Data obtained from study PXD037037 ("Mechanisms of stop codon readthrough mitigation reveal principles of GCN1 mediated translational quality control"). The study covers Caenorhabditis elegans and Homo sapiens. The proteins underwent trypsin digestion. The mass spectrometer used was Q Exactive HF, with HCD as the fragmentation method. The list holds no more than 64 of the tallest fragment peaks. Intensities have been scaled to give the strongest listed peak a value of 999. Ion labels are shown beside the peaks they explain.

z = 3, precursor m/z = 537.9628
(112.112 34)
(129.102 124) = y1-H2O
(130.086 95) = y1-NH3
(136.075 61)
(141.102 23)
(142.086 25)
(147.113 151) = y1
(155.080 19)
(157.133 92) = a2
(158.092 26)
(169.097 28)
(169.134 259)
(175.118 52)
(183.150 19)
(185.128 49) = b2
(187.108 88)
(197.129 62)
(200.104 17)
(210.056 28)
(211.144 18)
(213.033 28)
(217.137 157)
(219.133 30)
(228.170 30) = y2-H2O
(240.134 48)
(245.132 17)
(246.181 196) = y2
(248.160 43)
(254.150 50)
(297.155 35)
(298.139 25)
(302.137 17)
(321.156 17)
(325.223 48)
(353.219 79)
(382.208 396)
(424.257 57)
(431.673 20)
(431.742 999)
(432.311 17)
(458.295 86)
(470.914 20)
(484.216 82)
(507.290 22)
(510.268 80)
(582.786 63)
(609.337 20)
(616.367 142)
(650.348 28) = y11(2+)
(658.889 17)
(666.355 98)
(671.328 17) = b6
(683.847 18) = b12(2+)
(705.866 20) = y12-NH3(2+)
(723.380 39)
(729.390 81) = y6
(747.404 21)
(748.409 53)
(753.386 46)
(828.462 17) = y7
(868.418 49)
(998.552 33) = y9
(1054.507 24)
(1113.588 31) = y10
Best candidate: LAQK[+58.0055]DGLVPRDDVK, probability 0.75
Observed mass: 1610.867 Da